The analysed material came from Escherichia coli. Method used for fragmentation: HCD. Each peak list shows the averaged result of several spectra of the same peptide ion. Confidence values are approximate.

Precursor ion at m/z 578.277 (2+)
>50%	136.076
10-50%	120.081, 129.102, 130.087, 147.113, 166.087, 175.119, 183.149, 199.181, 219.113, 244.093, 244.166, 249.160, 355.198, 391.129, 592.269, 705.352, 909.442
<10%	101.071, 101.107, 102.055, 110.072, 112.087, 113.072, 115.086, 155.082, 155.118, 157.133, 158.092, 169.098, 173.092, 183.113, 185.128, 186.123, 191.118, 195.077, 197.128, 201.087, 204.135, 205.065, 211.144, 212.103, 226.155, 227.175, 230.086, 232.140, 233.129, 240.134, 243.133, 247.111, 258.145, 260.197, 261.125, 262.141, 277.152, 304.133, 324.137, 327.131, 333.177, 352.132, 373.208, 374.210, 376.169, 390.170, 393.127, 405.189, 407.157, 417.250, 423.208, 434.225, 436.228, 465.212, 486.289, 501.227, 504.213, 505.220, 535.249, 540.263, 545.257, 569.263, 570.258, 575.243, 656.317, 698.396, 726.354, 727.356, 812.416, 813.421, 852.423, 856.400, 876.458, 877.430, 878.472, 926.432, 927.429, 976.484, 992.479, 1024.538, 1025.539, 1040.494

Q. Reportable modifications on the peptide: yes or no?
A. Yes (oxidation on V1).

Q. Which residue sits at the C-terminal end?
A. Arginine, R.

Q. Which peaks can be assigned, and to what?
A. 175.119 (y1 +R); 535.249 (y5); 592.269 (y6 +G); 705.352 (y7 +I); 852.423 (y8 +F); 909.442 (y9 +G); 247.111 (b2 +V(ox)M); 304.133 (b3 +G); 158.092 (y1-NH3); 575.243 (y6-NH3); 112.087 (immonium R-NH3); 120.081 (immonium F)

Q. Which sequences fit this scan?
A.
#1 V(ox)MGFIGGTSDR	0.99

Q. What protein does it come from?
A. Transcription termination/antitermination protein NusG (nusG, P0AFG0), residues 89 to 99.

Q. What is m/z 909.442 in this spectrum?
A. It is y9 at m/z 909.442: the last 9 residues (GFIGGTSDR), charge 1+.

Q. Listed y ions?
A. y1, y5, y6, y7, y8 and y9.

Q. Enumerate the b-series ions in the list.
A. b2 and b3.